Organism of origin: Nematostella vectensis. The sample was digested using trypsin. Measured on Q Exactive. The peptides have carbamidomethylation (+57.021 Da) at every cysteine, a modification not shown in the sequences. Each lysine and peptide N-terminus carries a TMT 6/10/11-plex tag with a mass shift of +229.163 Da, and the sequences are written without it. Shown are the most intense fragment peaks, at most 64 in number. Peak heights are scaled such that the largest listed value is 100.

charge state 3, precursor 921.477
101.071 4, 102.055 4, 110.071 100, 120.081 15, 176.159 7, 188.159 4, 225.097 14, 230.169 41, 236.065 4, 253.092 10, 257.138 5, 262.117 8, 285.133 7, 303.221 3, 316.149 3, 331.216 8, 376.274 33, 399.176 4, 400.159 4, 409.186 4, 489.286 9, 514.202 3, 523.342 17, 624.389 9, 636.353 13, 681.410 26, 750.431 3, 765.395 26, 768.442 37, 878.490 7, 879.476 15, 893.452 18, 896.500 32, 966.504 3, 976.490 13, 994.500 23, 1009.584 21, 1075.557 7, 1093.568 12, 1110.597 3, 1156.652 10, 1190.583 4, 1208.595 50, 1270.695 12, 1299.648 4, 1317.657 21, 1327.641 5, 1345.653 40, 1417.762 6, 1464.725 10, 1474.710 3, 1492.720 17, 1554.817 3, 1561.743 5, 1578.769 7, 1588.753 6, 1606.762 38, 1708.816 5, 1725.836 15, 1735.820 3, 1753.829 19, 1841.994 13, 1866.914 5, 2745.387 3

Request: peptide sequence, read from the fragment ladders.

Precursor at m/z 921.477 and 3+, hence neutral mass 2761.409 Da.

y ladder, read from the C-terminal end, beginning with water plus a proton (19.018):
y1 376.274: +357.256 = K(+229.16)
y2 523.342: +147.068 = F
y3 624.389: +101.047 = T
y4 681.410: +57.021 = G
y5 768.442: +87.032 = S
y6 896.500: +128.058 = Q
y7 1009.584: +113.084 = L/I
y8 1156.652: +147.068 = F
y9 1270.695: +114.043 = N
y10 1417.762: +147.067 = F
y11 1554.817: +137.055 = H
Difference between MH+ and the last y ion: 1207.60 = a gap, not read here

b ladder, read from the N-terminal end, beginning with a proton (1.007):
b1 331.216: +330.209 = T with the terminal +229.16
b3 489.286: +158.070 = a gap (could be A + S, or G + T, in either order)
b4 636.353: +147.067 = F
b5 765.395: +129.042 = E
b6 893.452: +128.057 = Q
b7 994.500: +101.048 = T
b8 1093.568: +99.068 = V
b9 1208.595: +115.027 = D
b10 1345.653: +137.058 = H
b11 1492.720: +147.067 = F
b12 1606.762: +114.042 = N
b13 1753.829: +147.067 = F
b14 1866.914: +113.085 = L/I

The steps fix T{158.070}FEQTVDHFNFLQSGTFK, where a mass stands for residues that they leave open. Each L may be isoleucine.

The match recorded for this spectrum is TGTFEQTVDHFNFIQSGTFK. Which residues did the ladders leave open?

158.070: GT, 158.069 by calculation
Calculated mass 2761.412 Da; observed 2761.409 Da.

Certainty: 99%
Fragment matches: {"Imm-Q": 101.071, "Imm-E": 102.055, "Imm-H": 110.071, "Imm-F": 120.081, "int. DH-CO": 225.097, "cleaved tag": 230.169, "int. DH": 253.092, "int. HF-CO": 257.138, "int. FN": 262.117, "int. HF": 285.133, "a1": 303.221, "int. TVD": 316.149, "b1": 331.216, "y1": 376.274, "int. HFN": 399.176, "int. DHF": 400.159, "int. FNF": 409.186, "b3": 489.286, "int. DHFN": 514.202, "y2": 523.342, "y3": 624.389, "b4": 636.353, "y4": 681.410, "y5-H2O": 750.431, "b5": 765.395, "y5": 768.442, "y6-H2O": 878.490, "y6-NH3": 879.476, "b6": 893.452, "y6": 896.500, "a7": 966.504, "b7-H2O": 976.490, "b7": 994.500, "y7": 1009.584, "b8-H2O": 1075.557, "b8": 1093.568, "y8": 1156.652, "b9-H2O": 1190.583, "b9": 1208.595, "y9": 1270.695, "a10": 1317.657, "b10-H2O": 1327.641, "b10": 1345.653, "y10": 1417.762, "a11": 1464.725, "b11-H2O": 1474.710, "b11": 1492.720, "y11": 1554.817, "a12": 1578.769, "b12-H2O": 1588.753, "b12": 1606.762, "a13": 1725.836, "b13-H2O": 1735.820, "b13": 1753.829, "b14": 1866.914}